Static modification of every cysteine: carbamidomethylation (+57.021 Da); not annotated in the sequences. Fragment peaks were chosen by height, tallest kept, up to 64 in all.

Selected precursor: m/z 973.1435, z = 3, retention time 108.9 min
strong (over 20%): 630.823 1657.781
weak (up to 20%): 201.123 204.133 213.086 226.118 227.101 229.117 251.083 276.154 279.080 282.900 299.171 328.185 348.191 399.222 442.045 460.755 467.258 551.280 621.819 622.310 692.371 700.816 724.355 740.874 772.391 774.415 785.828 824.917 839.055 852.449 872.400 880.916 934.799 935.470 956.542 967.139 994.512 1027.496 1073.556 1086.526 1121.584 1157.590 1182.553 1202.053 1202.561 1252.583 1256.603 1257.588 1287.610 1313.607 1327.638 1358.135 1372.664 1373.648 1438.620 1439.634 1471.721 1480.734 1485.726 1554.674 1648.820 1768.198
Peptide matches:
  DLVAVMSAVRDGQEADPQDNNRVVYR (fairly confident, 90%)
Molecular formula: C121H197N39O43S; Theoretical neutral mass: 2916.4148 Da; Cleavages seen: 8 of 25; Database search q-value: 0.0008; Source protein: Leukotriene A(4) hydrolase (LTA4H, A0A671UCF5); Location: 163-188; Species: Sparus aurata; Residues the ladder does not order: V5-D11, G12-E14, A15-D16, P17-D19, N20-R26
Identified fragments: y7^2 460.755, y10^2 630.823, y15^2 880.916, y25^3 934.799, b2 229.117, b3 328.185, b4 399.222, b11 1157.590, b14 1471.721, b16 1657.781, y10-18^2 621.819, y10-17^2 622.310, y15-17^2 872.400, y21-17^2 1202.053, b22-18^2 1182.553, a2 201.123, p-18^3 967.139, internal-DP 213.086, internal-PQ 226.118, y21-17^2+i 1202.561

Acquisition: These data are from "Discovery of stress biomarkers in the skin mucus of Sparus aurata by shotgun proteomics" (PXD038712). Species: Sparus aurata. Conditions of this sample: material: skin mucus; treatment: hypoxia. The sample was digested using trypsin. The instrument was Q Exactive.